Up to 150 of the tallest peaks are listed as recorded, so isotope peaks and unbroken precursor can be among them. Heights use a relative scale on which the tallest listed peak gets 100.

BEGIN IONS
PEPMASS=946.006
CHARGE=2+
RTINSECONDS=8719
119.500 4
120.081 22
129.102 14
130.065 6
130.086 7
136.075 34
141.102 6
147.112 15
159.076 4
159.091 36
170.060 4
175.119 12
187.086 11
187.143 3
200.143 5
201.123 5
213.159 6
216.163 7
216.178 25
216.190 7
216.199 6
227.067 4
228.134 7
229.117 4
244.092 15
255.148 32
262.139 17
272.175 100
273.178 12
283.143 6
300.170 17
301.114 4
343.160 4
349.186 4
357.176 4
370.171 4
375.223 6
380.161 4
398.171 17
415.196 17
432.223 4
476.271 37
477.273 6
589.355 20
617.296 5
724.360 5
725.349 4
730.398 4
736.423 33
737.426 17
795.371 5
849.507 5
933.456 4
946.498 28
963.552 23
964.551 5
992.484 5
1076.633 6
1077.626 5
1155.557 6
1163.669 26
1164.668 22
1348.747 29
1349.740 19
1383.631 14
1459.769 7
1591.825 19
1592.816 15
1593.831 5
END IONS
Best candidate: WIDQGQSLNIFITLDK - 55% / WLDQGQSLNIFITLDK - 40%
I/L variants: identical fragment masses.
Explained peaks for the leading candidate: 272.175 (a2) | 476.271 (y4) | 159.091 (W immonium) | 736.423 (y6) | 1348.747 (y12) | 1163.669 (y10) | 963.552 (y8) | 120.081 (F immonium) | 1164.668 (y10 iso1) | 589.355 (y5) | 1349.740 (y12 iso1) | 1591.825 (y14) | 300.170 (b2) | 262.139 (y2) | 737.426 (y6 iso1) | 415.196 (b3) | 1592.816 (y14 iso1) | 244.092 (int(DQ)) | 147.112 (y1) | 129.102 (y1-H2O) | 273.178 (a2 iso1) | 228.134 (int(LN)) | 130.086 (y1-NH3) | 1459.769 (y13-NH3) | 375.223 (y3) | 477.273 (y4 iso1) | 1076.633 (y9) | 1593.831 (y14 iso2) | 201.123 (int(SL)) | 849.507 (y7) | 964.551 (y8 iso1) | 301.114 (int(DQG)) | 357.176 (int(IDQ)) | 730.398 (y13-NH3++) | 229.117 (int(ID))

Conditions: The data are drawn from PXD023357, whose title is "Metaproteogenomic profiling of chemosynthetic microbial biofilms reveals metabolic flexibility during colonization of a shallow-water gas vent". Sample conditions: organism: microbial mat metagenome (Epsilon- and Gammaproteobacteria); material: filamentous microbial biofilm; setting: shallow-water marine gas vent, about 3 m depth; extract: total protein, Laemmli buffer and urea, in-gel trypsin digest; method: label-free nanoLC-MS/MS, C18, Q Exactive HF, data-dependent acquisition. Proteins were proteolysed with trypsin.